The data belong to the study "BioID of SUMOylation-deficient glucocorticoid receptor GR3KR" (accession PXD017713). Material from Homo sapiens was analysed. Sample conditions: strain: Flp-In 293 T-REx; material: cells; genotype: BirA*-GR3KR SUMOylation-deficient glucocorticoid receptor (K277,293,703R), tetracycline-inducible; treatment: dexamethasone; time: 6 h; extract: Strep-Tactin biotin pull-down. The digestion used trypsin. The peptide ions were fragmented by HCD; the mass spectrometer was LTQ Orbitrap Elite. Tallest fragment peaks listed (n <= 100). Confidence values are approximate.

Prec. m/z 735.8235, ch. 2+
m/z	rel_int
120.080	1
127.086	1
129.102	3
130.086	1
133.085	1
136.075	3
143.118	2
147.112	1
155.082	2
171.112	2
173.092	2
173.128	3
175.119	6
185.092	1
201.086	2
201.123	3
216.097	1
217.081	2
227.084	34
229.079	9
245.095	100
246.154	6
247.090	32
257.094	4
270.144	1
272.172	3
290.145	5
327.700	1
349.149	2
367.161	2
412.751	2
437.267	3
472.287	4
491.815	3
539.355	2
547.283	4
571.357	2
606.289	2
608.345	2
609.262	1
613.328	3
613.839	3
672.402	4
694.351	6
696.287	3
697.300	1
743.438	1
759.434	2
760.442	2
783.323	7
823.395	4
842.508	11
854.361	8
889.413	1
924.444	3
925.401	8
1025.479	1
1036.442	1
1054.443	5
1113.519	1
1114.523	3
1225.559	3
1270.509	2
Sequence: LSSQ(deam)EAASSFGDDR
Confidence: leaning, 80%
Could also be: LSSQEAASSFGDDR with an M+1 precursor - doubtful, 20%
Organism: Homo sapiens
Observed mass: 1469.632 Da
Fragment assignments under the best match: y1 = 175.119, y2 = 290.145, y5 = 609.262, y6 = 696.287, y7 = 783.323, y8 = 854.361, y9 = 925.401, y10 = 1054.443, y12 = 1270.509, b2 = 201.123, b3-H2O = 270.144, a2 = 173.128, immonium F = 120.080